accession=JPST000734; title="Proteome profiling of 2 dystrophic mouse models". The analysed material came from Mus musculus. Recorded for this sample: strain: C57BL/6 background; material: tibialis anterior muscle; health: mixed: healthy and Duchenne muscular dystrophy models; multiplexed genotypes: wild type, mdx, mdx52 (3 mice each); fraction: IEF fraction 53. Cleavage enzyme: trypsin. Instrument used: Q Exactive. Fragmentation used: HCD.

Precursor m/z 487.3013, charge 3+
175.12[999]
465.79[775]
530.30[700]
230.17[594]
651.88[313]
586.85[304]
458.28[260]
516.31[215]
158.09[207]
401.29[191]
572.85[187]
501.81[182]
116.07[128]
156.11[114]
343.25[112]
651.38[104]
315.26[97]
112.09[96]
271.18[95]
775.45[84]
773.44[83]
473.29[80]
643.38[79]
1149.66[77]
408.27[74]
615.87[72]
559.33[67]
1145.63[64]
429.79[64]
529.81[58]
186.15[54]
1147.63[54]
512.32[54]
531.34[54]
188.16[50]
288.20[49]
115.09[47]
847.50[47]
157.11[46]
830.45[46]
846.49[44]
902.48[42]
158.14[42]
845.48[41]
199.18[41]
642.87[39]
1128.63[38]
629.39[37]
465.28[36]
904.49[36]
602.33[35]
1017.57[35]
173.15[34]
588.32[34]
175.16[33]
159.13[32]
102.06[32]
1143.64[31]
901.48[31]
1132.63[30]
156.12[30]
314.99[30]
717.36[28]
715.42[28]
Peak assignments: 102.06 -> imm(E); 112.09 -> imm(R-17); 157.11 -> y1-18; 158.09 -> y1-17; 175.12 -> y1; 230.17 -> whole tag; 271.18 -> y2-17; 288.20 -> y2; 315.26 -> a1; 343.25 -> b1; 401.29 -> y3; 408.27 -> b3(2+); 458.28 -> b2; 465.79 -> b4(2+); 473.29 -> int. N(deam)K(tmt); 501.81 -> y6(2+); 512.32 -> y4-18; 530.30 -> b5(2+); 559.33 -> y7(2+); 586.85 -> b6(2+); 588.32 -> int. N(deam)K(tmt)D; 602.33 -> int. K(tmt)DE; 715.42 -> int. K(tmt)DEL; 717.36 -> int. N(deam)K(tmt)DE
Proposed peptide: (tmt)-IN(deam)K(tmt)DELIR (secure)
Chemical formula: C59[13C]8H116N14[15N]2O19; Calculated mass: 1458.8812 Da; Matched intensity: 66%; Bond coverage: 7 of 7; Protein's organism: Mus musculus; Precursor neutral mass: 1458.882 Da; Residues whose order the peaks leave open: none